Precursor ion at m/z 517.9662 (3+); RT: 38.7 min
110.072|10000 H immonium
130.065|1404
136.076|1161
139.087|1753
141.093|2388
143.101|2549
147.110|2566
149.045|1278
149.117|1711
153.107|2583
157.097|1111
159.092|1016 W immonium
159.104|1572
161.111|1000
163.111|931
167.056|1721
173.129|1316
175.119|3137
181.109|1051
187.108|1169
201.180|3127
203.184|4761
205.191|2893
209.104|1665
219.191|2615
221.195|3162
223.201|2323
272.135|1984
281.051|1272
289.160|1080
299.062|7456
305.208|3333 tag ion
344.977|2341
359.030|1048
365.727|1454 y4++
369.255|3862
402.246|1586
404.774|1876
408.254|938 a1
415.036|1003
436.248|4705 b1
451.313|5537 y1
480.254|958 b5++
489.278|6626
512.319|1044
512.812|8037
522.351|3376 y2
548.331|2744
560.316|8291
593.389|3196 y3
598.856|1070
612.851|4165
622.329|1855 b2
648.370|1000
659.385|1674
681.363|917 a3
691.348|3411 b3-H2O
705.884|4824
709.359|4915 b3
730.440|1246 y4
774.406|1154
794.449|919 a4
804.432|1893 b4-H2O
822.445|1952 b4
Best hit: (itraq8)-MWSIHAAK(itraq8), 99%
Formula: C57[13C]14H114N18[15N]2O16S
Precursor mass error: -5.5 ppm
Share of listed intensity explained: 31%
Cleavages seen: 7 of 7
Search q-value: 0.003
Cleavage: one end was not made by the enzyme
Order not shown by the fragments: none

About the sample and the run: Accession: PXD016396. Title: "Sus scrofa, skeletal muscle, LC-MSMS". Sample organism: Sus scrofa domesticus. The sample: run type: fraction series; strain: Duroc x Landrace x Large White crossbred; material: longissimus dorsi skeletal muscle; multiplexed diets: control (1.31% lysine), lysine deficiency (0.83% lysine), lysine rescue, pooled reference; fraction: 8. Cleavage enzyme: trypsin. Which instrument and fragmentation? Orbitrap Fusion and HCD.